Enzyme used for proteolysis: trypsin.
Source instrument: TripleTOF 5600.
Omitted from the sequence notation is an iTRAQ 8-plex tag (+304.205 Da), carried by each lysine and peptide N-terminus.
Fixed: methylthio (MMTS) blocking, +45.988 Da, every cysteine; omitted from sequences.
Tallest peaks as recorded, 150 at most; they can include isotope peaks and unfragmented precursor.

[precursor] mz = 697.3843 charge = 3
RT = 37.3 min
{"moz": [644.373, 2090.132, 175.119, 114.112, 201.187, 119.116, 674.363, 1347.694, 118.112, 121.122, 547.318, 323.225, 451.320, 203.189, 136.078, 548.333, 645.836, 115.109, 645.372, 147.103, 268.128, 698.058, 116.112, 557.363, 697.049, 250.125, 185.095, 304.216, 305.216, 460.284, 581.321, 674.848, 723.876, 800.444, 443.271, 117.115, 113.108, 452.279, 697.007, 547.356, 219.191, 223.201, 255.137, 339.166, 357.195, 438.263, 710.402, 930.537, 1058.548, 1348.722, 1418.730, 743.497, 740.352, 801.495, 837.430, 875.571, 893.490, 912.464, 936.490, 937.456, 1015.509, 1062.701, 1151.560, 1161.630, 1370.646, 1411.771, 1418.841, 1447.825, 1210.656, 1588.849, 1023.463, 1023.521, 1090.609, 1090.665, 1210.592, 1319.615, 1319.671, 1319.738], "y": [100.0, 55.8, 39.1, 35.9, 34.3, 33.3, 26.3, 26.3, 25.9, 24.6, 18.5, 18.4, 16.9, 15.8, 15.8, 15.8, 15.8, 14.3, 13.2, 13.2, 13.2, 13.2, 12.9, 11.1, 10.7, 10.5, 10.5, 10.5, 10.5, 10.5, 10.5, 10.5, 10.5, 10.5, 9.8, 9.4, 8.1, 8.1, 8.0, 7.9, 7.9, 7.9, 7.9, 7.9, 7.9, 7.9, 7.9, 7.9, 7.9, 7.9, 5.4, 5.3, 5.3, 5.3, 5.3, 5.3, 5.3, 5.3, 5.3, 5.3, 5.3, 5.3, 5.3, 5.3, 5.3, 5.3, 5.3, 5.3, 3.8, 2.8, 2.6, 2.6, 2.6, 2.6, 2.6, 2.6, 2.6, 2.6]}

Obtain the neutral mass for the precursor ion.
Applying (m/z − 1.00728) × 3 yields 2089.131 Da.

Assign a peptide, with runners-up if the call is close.
IRLESEEEGVPSTAIR
ID confidence: firm
Lower-ranked matches: none in contention

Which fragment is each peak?
113.11 is tag reporter; 114.11 is tag reporter; 115.11 is tag reporter; 116.11 is tag reporter; 117.12 is tag reporter; 118.11 is tag reporter; 119.12 is tag reporter; 121.12 is tag reporter; 175.12 is y1; 443.27 is b5-H2O++; 452.28 is b5++; 460.28 is y4; 547.32 is y5; 557.36 is b2-NH3; 581.32 is b7++; 644.37 is y6; 645.37 is y6 M+1; 645.84 is b8++; 674.36 is b9++; 723.88 is b10++; 800.44 is y8; 912.46 is y9-NH3; 1058.55 is y10; 1161.63 is b7; 1347.69 is b9; 2090.13 is prec

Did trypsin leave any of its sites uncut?
1 missed, following R2.

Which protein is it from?
Cyclin-dependent kinase 1 (CDK1, P06493), residues 35 to 50.